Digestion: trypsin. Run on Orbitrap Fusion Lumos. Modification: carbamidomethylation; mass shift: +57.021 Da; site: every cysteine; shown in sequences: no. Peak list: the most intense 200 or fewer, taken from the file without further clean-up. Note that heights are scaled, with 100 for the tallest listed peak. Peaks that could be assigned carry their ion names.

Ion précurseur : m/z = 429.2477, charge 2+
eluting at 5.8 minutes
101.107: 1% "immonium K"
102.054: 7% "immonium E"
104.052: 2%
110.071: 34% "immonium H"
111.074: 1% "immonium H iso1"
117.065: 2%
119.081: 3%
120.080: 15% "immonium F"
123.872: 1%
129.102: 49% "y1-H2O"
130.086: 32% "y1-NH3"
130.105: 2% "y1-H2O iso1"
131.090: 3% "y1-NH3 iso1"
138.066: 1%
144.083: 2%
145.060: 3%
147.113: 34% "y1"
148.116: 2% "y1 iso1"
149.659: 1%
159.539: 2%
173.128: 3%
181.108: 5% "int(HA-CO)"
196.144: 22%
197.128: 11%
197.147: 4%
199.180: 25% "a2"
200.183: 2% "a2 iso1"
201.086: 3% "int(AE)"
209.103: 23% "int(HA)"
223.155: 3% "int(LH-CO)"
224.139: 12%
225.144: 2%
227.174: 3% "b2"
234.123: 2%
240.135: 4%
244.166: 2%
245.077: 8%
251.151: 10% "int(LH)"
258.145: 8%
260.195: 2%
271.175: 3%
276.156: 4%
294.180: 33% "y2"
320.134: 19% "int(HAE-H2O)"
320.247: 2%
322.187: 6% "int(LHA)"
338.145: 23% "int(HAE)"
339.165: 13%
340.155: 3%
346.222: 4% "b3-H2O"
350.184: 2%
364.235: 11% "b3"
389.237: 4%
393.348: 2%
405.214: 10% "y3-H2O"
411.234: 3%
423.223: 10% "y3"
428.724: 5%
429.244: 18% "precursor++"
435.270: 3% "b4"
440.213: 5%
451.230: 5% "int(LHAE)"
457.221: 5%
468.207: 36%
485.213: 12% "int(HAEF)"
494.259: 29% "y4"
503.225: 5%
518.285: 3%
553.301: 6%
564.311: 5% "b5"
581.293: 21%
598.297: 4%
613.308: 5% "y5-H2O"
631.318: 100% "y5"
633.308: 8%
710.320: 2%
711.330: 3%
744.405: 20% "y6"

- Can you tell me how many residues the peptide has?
  Residue count: 7.

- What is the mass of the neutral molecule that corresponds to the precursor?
  856.481 Da, obtained as 2 × (m/z − 1.00728).

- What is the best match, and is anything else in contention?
  LLHAEFK (firm, 99%)

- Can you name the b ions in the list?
  b2, b3, b4 and b5.

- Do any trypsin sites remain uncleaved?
  Count: 0.

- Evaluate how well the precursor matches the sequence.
  Theoretical m/z 429.2476; mass error +0.2 ppm.

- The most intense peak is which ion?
  The annotation at m/z 631.318 is y5, which stands for the last 5 residues (HAEFK), charge 1+.